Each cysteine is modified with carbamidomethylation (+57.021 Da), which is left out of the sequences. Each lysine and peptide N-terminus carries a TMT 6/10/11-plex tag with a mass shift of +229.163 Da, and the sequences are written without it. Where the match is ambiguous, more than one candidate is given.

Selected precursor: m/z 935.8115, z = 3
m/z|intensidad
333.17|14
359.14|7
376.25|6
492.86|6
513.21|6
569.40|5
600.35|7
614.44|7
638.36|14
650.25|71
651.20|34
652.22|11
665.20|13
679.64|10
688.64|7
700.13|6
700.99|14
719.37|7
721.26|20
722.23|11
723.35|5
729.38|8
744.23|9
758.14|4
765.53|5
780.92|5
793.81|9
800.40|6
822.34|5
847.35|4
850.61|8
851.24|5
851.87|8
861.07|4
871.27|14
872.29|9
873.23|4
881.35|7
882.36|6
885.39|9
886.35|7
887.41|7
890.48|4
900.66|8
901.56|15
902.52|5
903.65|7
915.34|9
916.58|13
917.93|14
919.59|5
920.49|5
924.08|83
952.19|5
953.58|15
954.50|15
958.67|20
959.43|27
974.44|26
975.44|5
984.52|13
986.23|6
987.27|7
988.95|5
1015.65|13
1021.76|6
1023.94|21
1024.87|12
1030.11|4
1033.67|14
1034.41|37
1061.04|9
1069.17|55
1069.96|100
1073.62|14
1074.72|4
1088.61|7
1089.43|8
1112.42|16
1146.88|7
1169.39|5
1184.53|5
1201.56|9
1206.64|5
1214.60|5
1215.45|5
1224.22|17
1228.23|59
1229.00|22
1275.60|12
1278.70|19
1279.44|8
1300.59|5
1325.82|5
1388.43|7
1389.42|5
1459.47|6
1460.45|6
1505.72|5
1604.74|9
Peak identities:
| m/z | ion |
|---|---|
| 376.25 | y1 +K |
| 513.21 | y2 +H |
| 600.35 | y3 +S |
| 729.38 | y4 +E |
| 800.40 | y5 +A |
| 974.44 | y7 +SS |
| 1073.62 | y8 +V |
| 1201.56 | y9 +Q |
| 1300.59 | y10 +V |
| 847.35 | y13²⁺ +YTE |
| 1224.22 | y20²⁺ |
| 359.14 | b1 +E |
| 569.40 | b3 +PL |
| 885.39 | b6 +NSD |
| 984.52 | b7 +V |
| 1112.42 | b8 +Q |
| 1275.60 | b9 +Y |
| 638.36 | b9²⁺ |
| 1505.72 | b11 +TE |
| 1604.74 | b12 +V |
| 916.58 | b14²⁺ +QV |
| 793.81 | b12-H2O²⁺ |
| 975.44 | y7 iso1 |
| 1074.72 | y8 iso1 |
Putative peptide: EPLNSDVQYTEVQVSSAESHK
Certainty: confident
Modified residues: only the fixed ones | Chemical formula: C115[13C]8H195N29[15N]2O43 | Theoretical neutral mass: 2804.4234 Da | Precursor error: -3.8 ppm | Matched intensity: 18% | Protein's organism: Homo sapiens | Stretches of unproven order: P2-L3, N4-D6, T10-E11

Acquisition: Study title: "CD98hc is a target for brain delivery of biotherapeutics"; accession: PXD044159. Origin (species): Homo sapiens. The protease here was trypsin. The instrument was Orbitrap Fusion, and the fragmentation method was CID. Fragment masses are of low resolution, good to about 0.5 m/z.